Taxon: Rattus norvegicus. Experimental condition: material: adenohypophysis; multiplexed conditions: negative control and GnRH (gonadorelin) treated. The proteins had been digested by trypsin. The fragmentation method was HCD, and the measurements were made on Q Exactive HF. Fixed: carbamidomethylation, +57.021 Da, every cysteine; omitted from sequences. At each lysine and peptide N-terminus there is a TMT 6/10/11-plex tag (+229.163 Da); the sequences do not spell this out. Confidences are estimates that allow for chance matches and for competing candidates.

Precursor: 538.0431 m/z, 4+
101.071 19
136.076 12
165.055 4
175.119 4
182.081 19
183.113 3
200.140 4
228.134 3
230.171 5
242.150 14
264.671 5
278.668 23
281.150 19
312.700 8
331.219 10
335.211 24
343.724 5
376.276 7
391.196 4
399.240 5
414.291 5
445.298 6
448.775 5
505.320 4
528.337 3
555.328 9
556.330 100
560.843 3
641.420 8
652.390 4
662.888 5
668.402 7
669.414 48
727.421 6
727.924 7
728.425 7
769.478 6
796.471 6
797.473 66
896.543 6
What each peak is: immonium Q 101.071 | immonium Y 136.076 | cleaved tag 230.171 | y1 376.276 | b2 414.291 | y2 505.320 | b5 727.421
ID: ALPESAEEQPSLYEK
Posterior probability: 0.90
Formula: C90[13C]8H155N19[15N]2O32
Theoretical neutral mass: 2148.1356 Da
Explained intensity: 11%
Source protein: Novel acetylcholine receptor chaperone (Tmem35a, Q6JAM9)
Protein's organism: Rattus norvegicus